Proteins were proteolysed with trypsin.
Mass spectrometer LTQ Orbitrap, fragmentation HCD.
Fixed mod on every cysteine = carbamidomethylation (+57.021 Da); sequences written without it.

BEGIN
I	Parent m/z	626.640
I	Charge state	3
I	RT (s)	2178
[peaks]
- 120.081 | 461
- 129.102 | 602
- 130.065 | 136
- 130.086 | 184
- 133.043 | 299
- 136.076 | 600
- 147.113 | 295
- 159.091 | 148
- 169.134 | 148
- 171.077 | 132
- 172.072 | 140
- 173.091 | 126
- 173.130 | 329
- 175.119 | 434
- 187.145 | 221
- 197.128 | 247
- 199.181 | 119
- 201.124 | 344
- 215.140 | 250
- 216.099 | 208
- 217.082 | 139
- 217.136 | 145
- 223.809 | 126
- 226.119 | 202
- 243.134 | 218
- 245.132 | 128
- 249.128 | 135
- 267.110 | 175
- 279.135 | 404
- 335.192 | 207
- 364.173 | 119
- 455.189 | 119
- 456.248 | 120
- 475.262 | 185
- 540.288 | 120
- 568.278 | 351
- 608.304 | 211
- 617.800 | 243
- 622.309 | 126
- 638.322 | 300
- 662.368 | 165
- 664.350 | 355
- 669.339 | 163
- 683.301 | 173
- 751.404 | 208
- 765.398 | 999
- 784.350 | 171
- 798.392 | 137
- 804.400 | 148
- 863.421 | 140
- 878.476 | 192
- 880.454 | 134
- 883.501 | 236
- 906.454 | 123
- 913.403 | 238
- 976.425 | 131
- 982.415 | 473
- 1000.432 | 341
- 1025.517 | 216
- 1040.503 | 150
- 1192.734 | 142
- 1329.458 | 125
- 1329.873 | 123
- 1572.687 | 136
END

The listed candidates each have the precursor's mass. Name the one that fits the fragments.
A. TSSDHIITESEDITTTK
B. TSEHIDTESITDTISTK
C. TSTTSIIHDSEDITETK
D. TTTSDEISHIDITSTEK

Option B. Series b and y, matched ions: 1 for A, 11 for B, 1 for C and 1 for D.

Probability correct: 99%
Annotation: 129.102: y1-H2O, 130.086: y1-NH3, 147.113: y1, 171.077: b2-H2O, 335.192: y3, 455.189: b4, 568.278: b5, 664.350: y6, 683.301: b6, 765.398: y7, 784.350: b7, 878.476: y8, 913.403: b8, 982.415: b9-H2O, 1000.432: b9